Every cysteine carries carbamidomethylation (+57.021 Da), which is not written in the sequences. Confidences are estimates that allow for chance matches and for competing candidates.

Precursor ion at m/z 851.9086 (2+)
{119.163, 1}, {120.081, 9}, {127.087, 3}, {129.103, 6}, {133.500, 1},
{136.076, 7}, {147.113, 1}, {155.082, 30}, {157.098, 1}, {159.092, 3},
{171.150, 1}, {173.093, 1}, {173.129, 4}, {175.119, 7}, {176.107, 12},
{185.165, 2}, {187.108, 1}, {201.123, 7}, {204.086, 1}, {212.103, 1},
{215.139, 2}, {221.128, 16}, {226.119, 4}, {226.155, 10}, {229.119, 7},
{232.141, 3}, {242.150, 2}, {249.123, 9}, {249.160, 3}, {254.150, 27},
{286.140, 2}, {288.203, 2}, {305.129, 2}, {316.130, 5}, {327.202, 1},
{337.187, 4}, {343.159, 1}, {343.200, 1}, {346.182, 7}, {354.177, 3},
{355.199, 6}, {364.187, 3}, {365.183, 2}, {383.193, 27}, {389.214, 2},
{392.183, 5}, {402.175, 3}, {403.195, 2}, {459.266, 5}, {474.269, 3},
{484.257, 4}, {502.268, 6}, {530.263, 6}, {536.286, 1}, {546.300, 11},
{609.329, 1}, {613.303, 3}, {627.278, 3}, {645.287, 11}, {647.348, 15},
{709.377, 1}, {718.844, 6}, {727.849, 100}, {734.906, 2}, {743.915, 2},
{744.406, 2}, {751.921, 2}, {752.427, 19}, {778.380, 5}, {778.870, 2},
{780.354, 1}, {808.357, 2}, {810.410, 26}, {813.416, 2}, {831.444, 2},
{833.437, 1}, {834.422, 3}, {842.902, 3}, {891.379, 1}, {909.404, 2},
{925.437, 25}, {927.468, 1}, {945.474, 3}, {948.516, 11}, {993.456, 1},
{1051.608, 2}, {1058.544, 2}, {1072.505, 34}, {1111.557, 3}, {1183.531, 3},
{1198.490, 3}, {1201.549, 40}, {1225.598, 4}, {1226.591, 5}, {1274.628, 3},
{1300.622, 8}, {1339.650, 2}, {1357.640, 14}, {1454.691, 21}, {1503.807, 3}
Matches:
  FTPGVEFDYTSLNGR	very strong
Elemental formula: C77H111N19O25; Calculated monoisotopic mass: 1701.7999 Da; Precursor error: +1.6 ppm; Matched intensity: 74%; Backbone bonds with an ion: 12 of 14; Source protein: Lipocalin/cytosolic fatty-acid binding domain-containing protein (PSYICH_LOCUS10249, A0A9P0CXM5); Organism: Psylliodes chrysocephalus; Measured neutral mass: 1701.803 Da; Order taken from the database: F1-T2, P3-G4
Peak labels:
120.081	Imm-F
127.087	internal PG-CO
129.103	internal GV-CO
136.076	Imm-Y
155.082	internal PG
157.098	internal GV
173.129	internal SL-CO
175.119	y1
201.123	internal SL
221.128	a2
229.119	internal VE
232.141	y2
249.123	b2
254.150	internal PGV
286.140	internal GVE
355.199	internal TPGV
383.193	internal PGVE
403.195	b4
459.266	y4
474.269	a5
484.257	b5-H2O
502.268	b5
530.263	internal PGVEF
546.300	y5
613.303	b6-H2O
645.287	internal PGVEFD
647.348	y6
718.844	y13-H2O^2+
727.849	y13^2+
778.380	b7
810.410	y7
842.902	p-H2O^2+
925.437	y8
1072.505	y9
1183.531	y10-H2O
1201.549	y10
1300.622	y11
1357.640	b12
1454.691	y13

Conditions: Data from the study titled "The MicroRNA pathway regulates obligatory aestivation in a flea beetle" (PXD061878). Derived from Psylliodes chrysocephalus. Experimental condition: material: whole body, adult females (pool of 4). The digest was prepared with trypsin. For these measurements the instrument was Q Exactive and fragmentation was done by HCD.